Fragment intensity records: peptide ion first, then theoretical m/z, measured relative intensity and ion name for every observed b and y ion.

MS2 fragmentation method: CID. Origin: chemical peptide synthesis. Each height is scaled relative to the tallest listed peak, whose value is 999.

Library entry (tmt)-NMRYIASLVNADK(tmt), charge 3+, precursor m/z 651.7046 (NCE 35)
[789.419, 999] = b_12++
[376.276, 738] = y_1
[676.383, 661] = y_4
[589.831, 507] = b_8++
[805.450, 492] = y_12++
[696.387, 384] = b_10++
[639.366, 369] = b_9++
[491.303, 353] = y_2
[562.340, 353] = y_3
[533.289, 292] = b_7++
[775.451, 261] = y_5
[731.906, 246] = b_11++
[888.535, 138] = y_6
[580.348, 108] = y_9++
[1178.655, 108] = b_8
[316.181, 92] = b_3++
[344.213, 92] = b_1
[475.254, 92] = b_2
[489.773, 92] = b_6++
[1065.571, 77] = b_7
[454.255, 61] = b_5++
[523.806, 61] = y_8++
[1277.724, 61] = b_9
[397.713, 46] = b_4++
[975.567, 46] = y_7
[978.539, 46] = b_6
[739.930, 31] = y_11++
[907.502, 31] = b_5
[1046.604, 31] = y_8
[444.771, 15] = y_6++
[794.418, 15] = b_4

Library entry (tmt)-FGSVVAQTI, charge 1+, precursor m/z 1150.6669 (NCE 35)
[918.525, 999] = b_7
[719.429, 749] = b_5
[1019.572, 639] = b_8
[790.466, 589] = b_6
[620.361, 579] = b_4
[521.292, 290] = b_3
[434.260, 60] = b_2
[377.239, 50] = b_1
[774.436, 10] = y_8

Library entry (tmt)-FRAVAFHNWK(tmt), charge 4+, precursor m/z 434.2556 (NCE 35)
[391.556, 999] = b_8+++
[529.808, 845] = b_7++
[376.276, 834] = y_1
[461.279, 472] = b_6++
[586.830, 439] = b_8++
[562.355, 395] = y_2
[516.285, 373] = y_6++
[353.541, 307] = b_7+++
[344.526, 241] = y_6+++
[377.239, 187] = b_1
[338.703, 99] = y_3++
[453.261, 77] = y_9+++
[676.398, 77] = y_3
[387.745, 66] = b_5++
[267.173, 55] = b_2++
[480.766, 55] = y_5++
[281.681, 44] = y_2++
[401.228, 44] = y_8+++
[407.232, 44] = y_4++
[921.551, 44] = b_6
[565.819, 33] = y_7++
[601.338, 33] = y_8++
[302.692, 22] = b_3++
[774.482, 11] = b_5

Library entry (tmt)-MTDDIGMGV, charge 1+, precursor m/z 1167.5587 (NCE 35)
[692.312, 999] = b_4
[993.458, 519] = b_7
[805.396, 380] = b_5
[862.418, 360] = b_6
[577.285, 340] = b_3
[1050.480, 270] = b_8
[462.258, 40] = b_2
[361.211, 30] = b_1
[807.355, 10] = y_8